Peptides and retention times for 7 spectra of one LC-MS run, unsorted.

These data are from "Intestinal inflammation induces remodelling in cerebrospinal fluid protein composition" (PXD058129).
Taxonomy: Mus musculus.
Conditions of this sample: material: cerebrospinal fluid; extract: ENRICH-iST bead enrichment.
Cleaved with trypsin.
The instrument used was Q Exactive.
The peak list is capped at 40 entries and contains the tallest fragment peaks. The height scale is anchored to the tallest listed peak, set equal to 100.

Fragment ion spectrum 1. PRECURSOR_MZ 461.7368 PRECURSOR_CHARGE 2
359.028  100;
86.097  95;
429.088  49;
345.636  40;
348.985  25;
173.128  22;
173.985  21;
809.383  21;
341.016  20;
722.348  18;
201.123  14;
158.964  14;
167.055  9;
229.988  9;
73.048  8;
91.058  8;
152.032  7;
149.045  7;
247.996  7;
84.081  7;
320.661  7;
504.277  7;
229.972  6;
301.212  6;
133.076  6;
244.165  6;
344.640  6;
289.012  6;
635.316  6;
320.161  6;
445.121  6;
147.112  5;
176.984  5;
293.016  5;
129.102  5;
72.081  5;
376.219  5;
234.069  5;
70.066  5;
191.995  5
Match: LSSMQAGTK
Reliability: confident
Annotation:
359.028  100 = ?;
86.097  95 = immonium L/I;
429.088  49 = ?;
345.636  40 = ?;
348.985  25 = ?;
173.128  22 = a2;
173.985  21 = ?;
809.383  21 = y8;
341.016  20 = ?;
722.348  18 = y7;
201.123  14 = b2;
158.964  14 = ?;
167.055  9 = ?;
229.988  9 = ?;
73.048  8 = ?;
91.058  8 = ?;
152.032  7 = ?;
149.045  7 = ?;
247.996  7 = ?;
84.081  7 = immonium K-NH3;
320.661  7 = ?;
504.277  7 = y5;
229.972  6 = ?;
301.212  6 = ?;
133.076  6 = ?;
244.165  6 = ?;
344.640  6 = ?;
289.012  6 = ?;
635.316  6 = y6;
320.161  6 = ?;
445.121  6 = ?;
147.112  5 = y1;
176.984  5 = ?;
293.016  5 = ?;
129.102  5 = y1-H2O;
72.081  5 = ?;
376.219  5 = y4;
234.069  5 = ?;
70.066  5 = ?;
191.995  5 = ?
Recorded at 14.8 min

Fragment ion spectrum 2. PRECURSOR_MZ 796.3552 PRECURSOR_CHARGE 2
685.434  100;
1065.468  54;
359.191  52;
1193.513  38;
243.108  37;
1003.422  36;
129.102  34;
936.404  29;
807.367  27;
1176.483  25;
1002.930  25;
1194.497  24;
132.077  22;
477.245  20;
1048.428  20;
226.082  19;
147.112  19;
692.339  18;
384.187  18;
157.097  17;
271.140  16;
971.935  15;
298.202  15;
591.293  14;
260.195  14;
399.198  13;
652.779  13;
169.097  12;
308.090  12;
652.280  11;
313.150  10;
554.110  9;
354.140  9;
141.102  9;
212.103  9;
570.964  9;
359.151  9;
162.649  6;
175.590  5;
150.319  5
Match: GVNQQEEDTNGC(cam)LK
Reliability: confident
Annotation:
685.434  100 = ?;
1065.468  54 = ?;
359.191  52 = ?;
1193.513  38 = y10;
243.108  37 = int. NQ;
1003.422  36 = ?;
129.102  34 = a2;
936.404  29 = y8;
807.367  27 = y7;
1176.483  25 = y10-NH3;
1002.930  25 = ?;
1194.497  24 = ?;
132.077  22 = ?;
477.245  20 = y4;
1048.428  20 = y9-NH3;
226.082  19 = ?;
147.112  19 = y1;
692.339  18 = y6;
384.187  18 = ?;
157.097  17 = b2;
271.140  16 = b3;
971.935  15 = ?;
298.202  15 = ?;
591.293  14 = y5;
260.195  14 = y2;
399.198  13 = b4;
652.779  13 = y11-NH3^2;
169.097  12 = ?;
308.090  12 = ?;
652.280  11 = y11-H2O^2;
313.150  10 = ?;
554.110  9 = ?;
354.140  9 = ?;
141.102  9 = ?;
212.103  9 = ?;
570.964  9 = ?;
359.151  9 = ?;
162.649  6 = ?;
175.590  5 = ?;
150.319  5 = ?
Recorded at 22.3 min

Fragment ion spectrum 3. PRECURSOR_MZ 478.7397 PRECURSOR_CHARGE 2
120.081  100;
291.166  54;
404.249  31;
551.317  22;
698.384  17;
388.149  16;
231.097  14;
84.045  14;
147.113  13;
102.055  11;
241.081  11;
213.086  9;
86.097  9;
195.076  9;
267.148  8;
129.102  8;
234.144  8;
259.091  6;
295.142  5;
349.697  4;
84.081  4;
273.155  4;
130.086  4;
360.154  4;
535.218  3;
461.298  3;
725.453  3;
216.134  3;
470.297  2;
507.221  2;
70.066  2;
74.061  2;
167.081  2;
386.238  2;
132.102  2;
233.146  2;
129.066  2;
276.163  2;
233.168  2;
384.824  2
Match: EEFFIGSK
Reliability: confident
Annotation:
120.081  100 = immonium F;
291.166  54 = y3;
404.249  31 = y4;
551.317  22 = y5;
698.384  17 = y6;
388.149  16 = b3-H2O;
231.097  14 = a2;
84.045  14 = immonium E-H2O;
147.113  13 = y1;
102.055  11 = a1;
241.081  11 = b2-H2O;
213.086  9 = ?;
86.097  9 = immonium L/I;
195.076  9 = ?;
267.148  8 = int. FF-CO;
129.102  8 = y1-H2O;
234.144  8 = y2;
259.091  6 = b2;
295.142  5 = int. FF;
349.697  4 = y6^2;
84.081  4 = immonium K-NH3;
273.155  4 = y3-H2O;
130.086  4 = y1-NH3;
360.154  4 = ?;
535.218  3 = b4-H2O;
461.298  3 = ?;
725.453  3 = ?;
216.134  3 = y2-H2O;
470.297  2 = ?;
507.221  2 = ?;
70.066  2 = ?;
74.061  2 = ?;
167.081  2 = ?;
386.238  2 = y4-H2O;
132.102  2 = ?;
233.146  2 = ?;
129.066  2 = ?;
276.163  2 = y5^2;
233.168  2 = ?;
384.824  2 = ?
Recorded at 42.4 min

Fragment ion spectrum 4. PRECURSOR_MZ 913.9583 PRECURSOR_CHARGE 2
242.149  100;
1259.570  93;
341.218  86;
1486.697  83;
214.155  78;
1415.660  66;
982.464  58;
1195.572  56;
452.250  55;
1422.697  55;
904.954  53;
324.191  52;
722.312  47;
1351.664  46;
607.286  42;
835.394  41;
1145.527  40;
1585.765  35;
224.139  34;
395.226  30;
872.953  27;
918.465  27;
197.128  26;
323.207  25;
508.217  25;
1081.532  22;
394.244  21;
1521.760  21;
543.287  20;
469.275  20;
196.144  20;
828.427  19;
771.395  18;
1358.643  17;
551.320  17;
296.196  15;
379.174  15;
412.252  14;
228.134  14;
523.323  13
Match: QLVAGVNYFLDVEM(ox)GR
Reliability: confident
Annotation:
242.149  100 = b2;
1259.570  93 = y10;
341.218  86 = b3;
1486.697  83 = y13;
214.155  78 = a2;
1415.660  66 = y12;
982.464  58 = y8;
1195.572  56 = y10-CH4SO;
452.250  55 = b5-NH3;
1422.697  55 = y13-CH4SO;
904.954  53 = precursor-H2O^2;
324.191  52 = b3-NH3;
722.312  47 = y6;
1351.664  46 = y12-CH4SO;
607.286  42 = y5;
835.394  41 = y7;
1145.527  40 = y9;
1585.765  35 = y14;
224.139  34 = b2-H2O;
395.226  30 = b4-NH3;
872.953  27 = ?;
918.465  27 = y8-CH4SO;
197.128  26 = ?;
323.207  25 = b3-H2O;
508.217  25 = y4;
1081.532  22 = y9-CH4SO;
394.244  21 = b4-H2O;
1521.760  21 = y14-CH4SO;
543.287  20 = y5-CH4SO;
469.275  20 = b5;
196.144  20 = ?;
828.427  19 = b8-NH3;
771.395  18 = y7-CH4SO;
1358.643  17 = y11;
551.320  17 = b6-NH3;
296.196  15 = ?;
379.174  15 = y3;
412.252  14 = b4;
228.134  14 = int. VAG;
523.323  13 = ?
Recorded at 64.4 min

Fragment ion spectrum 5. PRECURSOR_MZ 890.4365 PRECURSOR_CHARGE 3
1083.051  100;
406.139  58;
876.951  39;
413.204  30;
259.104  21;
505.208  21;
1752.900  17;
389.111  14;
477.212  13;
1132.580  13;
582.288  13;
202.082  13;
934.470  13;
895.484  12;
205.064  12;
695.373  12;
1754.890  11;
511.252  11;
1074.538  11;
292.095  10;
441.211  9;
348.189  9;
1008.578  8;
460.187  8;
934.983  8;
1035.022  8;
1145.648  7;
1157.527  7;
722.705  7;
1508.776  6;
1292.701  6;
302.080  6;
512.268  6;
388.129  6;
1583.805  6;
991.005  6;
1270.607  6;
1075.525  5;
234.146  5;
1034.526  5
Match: NSGM(ox)VPSLDPFSEFHLTVLAYNSK
Reliability: confident
Annotation:
1083.051  100 = y19^2;
406.139  58 = b4;
876.951  39 = y15^2;
413.204  30 = int. PSLD;
259.104  21 = b3;
505.208  21 = b5;
1752.900  17 = y15;
389.111  14 = b4-NH3;
477.212  13 = a5;
1132.580  13 = y20^2;
582.288  13 = y5;
202.082  13 = b2;
934.470  13 = y16^2;
895.484  12 = y8;
205.064  12 = int. GM(ox);
695.373  12 = y6;
1754.890  11 = ?;
511.252  11 = y4;
1074.538  11 = y19-NH3^2;
292.095  10 = int. SGM(ox);
441.211  9 = b5-CH4SO;
348.189  9 = y3;
1008.578  8 = y9;
460.187  8 = ?;
934.983  8 = ?;
1035.022  8 = y18^2 iso1;
1145.648  7 = ?;
1157.527  7 = ?;
722.705  7 = ?;
1508.776  6 = y13;
1292.701  6 = y11;
302.080  6 = ?;
512.268  6 = ?;
388.129  6 = b4-H2O;
1583.805  6 = ?;
991.005  6 = y17^2;
1270.607  6 = ?;
1075.525  5 = ?;
234.146  5 = y2;
1034.526  5 = y18^2
Recorded at 72.3 min

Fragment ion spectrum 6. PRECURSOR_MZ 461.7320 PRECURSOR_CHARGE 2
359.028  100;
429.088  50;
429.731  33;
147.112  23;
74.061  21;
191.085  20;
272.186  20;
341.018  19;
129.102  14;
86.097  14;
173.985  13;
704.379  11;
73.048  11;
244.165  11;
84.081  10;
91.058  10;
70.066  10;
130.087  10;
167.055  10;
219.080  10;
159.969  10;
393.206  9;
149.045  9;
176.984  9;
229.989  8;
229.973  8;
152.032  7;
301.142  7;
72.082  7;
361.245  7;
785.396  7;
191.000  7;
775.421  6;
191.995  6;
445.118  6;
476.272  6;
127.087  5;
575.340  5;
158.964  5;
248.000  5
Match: M(ox)AEVDTLK
Reliability: confident
Annotation:
359.028  100 = ?;
429.088  50 = ?;
429.731  33 = precursor-CH4SO^2;
147.112  23 = y1;
74.061  21 = immonium T;
191.085  20 = a2;
272.186  20 = ?;
341.018  19 = ?;
129.102  14 = y1-H2O;
86.097  14 = immonium L/I;
173.985  13 = ?;
704.379  11 = y6;
73.048  11 = ?;
244.165  11 = ?;
84.081  10 = immonium K-NH3;
91.058  10 = ?;
70.066  10 = ?;
130.087  10 = y1-NH3;
167.055  10 = ?;
219.080  10 = b2;
159.969  10 = ?;
393.206  9 = ?;
149.045  9 = ?;
176.984  9 = ?;
229.989  8 = ?;
229.973  8 = ?;
152.032  7 = ?;
301.142  7 = ?;
72.082  7 = immonium V;
361.245  7 = y3;
785.396  7 = ?;
191.000  7 = ?;
775.421  6 = y7;
191.995  6 = ?;
445.118  6 = ?;
476.272  6 = y4;
127.087  5 = ?;
575.340  5 = y5;
158.964  5 = ?;
248.000  5 = ?
Recorded at 21.9 min

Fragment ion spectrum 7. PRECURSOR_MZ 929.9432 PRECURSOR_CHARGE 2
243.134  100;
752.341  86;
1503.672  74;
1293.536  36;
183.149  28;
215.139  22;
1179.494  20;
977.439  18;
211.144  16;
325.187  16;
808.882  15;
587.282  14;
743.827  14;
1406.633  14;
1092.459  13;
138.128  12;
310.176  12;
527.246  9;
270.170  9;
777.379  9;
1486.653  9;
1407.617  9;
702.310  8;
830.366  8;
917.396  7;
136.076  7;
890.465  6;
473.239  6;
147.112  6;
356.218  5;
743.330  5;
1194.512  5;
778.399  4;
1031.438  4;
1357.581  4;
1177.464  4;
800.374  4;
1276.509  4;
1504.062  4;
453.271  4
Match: LEIPLNSDFQDNYYK
Reliability: confident
Annotation:
243.134  100 = b2;
752.341  86 = y12^2;
1503.672  74 = y12;
1293.536  36 = y10;
183.149  28 = int. IP-CO;
215.139  22 = a2;
1179.494  20 = y9;
977.439  18 = y7;
211.144  16 = int. IP;
325.187  16 = int. PLN;
808.882  15 = y13^2;
587.282  14 = y4;
743.827  14 = y12-NH3^2;
1406.633  14 = y11;
1092.459  13 = y8;
138.128  12 = ?;
310.176  12 = y2;
527.246  9 = int. PLNSD;
270.170  9 = ?;
777.379  9 = ?;
1486.653  9 = y12-NH3;
1407.617  9 = ?;
702.310  8 = y5;
830.366  8 = y6;
917.396  7 = ?;
136.076  7 = immonium Y;
890.465  6 = ?;
473.239  6 = y3;
147.112  6 = y1;
356.218  5 = b3;
743.330  5 = y12-H2O^2;
1194.512  5 = ?;
778.399  4 = ?;
1031.438  4 = ?;
1357.581  4 = ?;
1177.464  4 = ?;
800.374  4 = y13-NH3^2;
1276.509  4 = y10-NH3;
1504.062  4 = ?;
453.271  4 = b4
Recorded at 56.8 min